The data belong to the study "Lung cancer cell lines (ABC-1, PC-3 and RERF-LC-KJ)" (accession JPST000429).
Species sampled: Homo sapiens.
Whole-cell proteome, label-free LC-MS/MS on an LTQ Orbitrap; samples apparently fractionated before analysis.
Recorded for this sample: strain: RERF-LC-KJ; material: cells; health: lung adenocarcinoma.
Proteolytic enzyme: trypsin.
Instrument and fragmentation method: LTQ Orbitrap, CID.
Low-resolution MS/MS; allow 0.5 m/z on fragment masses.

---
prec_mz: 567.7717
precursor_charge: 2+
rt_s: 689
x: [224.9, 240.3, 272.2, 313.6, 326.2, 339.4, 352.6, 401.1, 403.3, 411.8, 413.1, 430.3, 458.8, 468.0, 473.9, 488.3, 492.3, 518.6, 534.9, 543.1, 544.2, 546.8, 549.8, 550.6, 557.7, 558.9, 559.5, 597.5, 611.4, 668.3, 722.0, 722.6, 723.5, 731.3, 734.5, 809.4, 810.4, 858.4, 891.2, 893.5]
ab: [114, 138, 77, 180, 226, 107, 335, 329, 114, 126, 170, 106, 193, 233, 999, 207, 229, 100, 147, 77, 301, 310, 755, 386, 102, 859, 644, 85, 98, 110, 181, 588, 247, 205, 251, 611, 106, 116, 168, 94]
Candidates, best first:
1. STHSPHSPER [almost certain]
Mods: none | Error: +6.6 ppm | Intensity explained: 46% | Bond coverage: 5 of 9 | Cleavage: one end was not made by the enzyme
Peak annotations:
- b3, 326.2
- y3, 401.1
- b4, 413.1
- y8(2+), 473.9
- y4, 488.3
- b5-H2O, 492.3
- p-H2O(2+), 558.9
- y6, 722.6
- y6 M+1, 723.5
- b7, 734.5
- y7, 809.4
- y7 M+1, 810.4